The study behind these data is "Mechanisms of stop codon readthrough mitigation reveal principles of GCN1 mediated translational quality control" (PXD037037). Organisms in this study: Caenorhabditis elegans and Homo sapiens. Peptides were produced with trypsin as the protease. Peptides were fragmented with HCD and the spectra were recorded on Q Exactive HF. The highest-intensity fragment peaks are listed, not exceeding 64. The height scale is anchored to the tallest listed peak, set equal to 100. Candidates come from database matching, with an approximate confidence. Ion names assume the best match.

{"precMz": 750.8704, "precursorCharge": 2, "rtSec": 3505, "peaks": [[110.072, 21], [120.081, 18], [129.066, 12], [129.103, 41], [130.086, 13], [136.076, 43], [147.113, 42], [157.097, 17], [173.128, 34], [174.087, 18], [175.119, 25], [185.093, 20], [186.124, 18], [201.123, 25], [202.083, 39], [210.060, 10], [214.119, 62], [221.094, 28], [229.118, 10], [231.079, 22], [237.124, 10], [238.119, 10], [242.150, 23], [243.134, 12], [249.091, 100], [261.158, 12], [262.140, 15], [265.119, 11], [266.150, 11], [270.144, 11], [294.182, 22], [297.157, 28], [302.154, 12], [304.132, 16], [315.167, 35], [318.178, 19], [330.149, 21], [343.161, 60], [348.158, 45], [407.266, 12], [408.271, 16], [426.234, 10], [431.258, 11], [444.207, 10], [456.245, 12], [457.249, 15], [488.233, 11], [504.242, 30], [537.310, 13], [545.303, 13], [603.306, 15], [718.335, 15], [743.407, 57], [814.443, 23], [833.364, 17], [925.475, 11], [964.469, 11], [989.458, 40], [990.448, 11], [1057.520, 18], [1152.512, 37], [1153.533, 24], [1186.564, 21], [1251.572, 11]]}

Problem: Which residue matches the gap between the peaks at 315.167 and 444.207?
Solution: Observed difference: 129.040. Matching residue: glutamate (E). Residue mass: 129.043.

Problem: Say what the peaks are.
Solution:
147.113	y1
261.158	y2
318.178	y3
431.258	y4
545.303	y5
743.407	y7
814.443	y8
1057.520	y10
1186.564	y11
202.083	b2
315.167	b3
444.207	b4
129.103	y1-H2O
130.086	y1-NH3
925.475	y9-NH3
297.157	b3-H2O
174.087	a2
270.144	int. APT
426.234	int. PTNL

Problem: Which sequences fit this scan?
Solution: {"NSIEDQAPTNLGNK": 0.99}
Likely co-fragmented peptide: M[Oxidation]TVYGVDDVNQDK, 2+, precursor 750.34. Ions: b2 249.091, y2 262.140, b3 348.158, y4 504.242, y5 603.306, y6 718.335, y7 833.364, y9 989.458, y10 1152.512